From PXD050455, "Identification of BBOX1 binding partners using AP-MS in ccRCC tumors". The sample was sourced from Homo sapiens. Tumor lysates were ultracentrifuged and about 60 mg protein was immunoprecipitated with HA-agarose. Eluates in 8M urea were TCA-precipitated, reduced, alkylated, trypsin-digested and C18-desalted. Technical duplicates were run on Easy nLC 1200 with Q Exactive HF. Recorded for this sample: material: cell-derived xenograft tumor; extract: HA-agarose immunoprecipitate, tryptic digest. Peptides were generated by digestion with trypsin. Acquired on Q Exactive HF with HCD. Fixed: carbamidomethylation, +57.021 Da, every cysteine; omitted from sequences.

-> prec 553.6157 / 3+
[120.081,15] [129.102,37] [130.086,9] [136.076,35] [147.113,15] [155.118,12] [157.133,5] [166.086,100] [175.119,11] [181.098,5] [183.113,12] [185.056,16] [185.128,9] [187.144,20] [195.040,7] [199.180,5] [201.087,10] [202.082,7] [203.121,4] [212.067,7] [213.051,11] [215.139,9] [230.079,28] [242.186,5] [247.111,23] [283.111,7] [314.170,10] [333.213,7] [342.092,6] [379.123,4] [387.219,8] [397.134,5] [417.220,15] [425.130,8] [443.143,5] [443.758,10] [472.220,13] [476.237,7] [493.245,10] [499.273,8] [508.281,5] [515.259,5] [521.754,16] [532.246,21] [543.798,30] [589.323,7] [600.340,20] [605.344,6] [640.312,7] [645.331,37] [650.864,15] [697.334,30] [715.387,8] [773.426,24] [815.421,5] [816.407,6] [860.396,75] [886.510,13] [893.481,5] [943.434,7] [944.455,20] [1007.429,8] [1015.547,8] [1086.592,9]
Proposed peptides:
1. DNETLAELKIDNQR (prob. 99%)
PTMs: none | Precursor mass error: -1.1 ppm | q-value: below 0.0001 | Protein match: Tropomodulin-3 (TMOD3, Q9NYL9) | Location: 281-294 | Species: Homo sapiens
Explained peaks: y1+ +R at 175.119, y3+ +NQ at 417.220, y4+ +D at 532.246, y5+ +I at 645.331, y6+ +K at 773.426, y6++ at 387.219, y7+ +L at 886.510, y7++ at 443.758, y8+ +E at 1015.547, y8++ at 508.281, y9+ +A at 1086.592, y9++ at 543.798, y10++ +L at 600.340, y11++ +T at 650.864, y12++ +E at 715.387, b2+ +DN at 230.079, y8-H2O++ at 499.273, b2-H2O+ at 212.067, b2-NH3+ at 213.051, b3-NH3+ at 342.092, b4-NH3+ at 443.143, a2+ at 202.082, int LAE at 314.170